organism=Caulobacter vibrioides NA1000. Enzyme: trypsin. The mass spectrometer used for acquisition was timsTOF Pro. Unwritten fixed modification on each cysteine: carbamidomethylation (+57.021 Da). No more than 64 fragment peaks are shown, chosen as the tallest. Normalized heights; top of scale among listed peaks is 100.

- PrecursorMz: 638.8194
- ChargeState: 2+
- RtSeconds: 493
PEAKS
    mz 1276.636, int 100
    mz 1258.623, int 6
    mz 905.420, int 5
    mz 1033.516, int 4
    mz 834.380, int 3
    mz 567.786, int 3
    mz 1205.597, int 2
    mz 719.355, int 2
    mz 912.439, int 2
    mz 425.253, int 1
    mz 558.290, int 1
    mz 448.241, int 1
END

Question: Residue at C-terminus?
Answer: K, lysine.

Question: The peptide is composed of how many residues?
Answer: Peptide length = 13 residues.

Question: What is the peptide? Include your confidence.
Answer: {"AATKADEAATAEK": "very strong"}

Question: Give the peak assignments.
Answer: {"y4": 448.241, "y7": 719.355, "y8": 834.380, "y9": 905.420, "y10": 1033.516, "y11++": 567.786, "y12": 1205.597, "b6": 558.290, "b5-H2O": 425.253, "b10-H2O": 912.439, "precursor": 1276.636}

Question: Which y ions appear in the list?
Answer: y4, y7, y8, y9, y10, y11 and y12.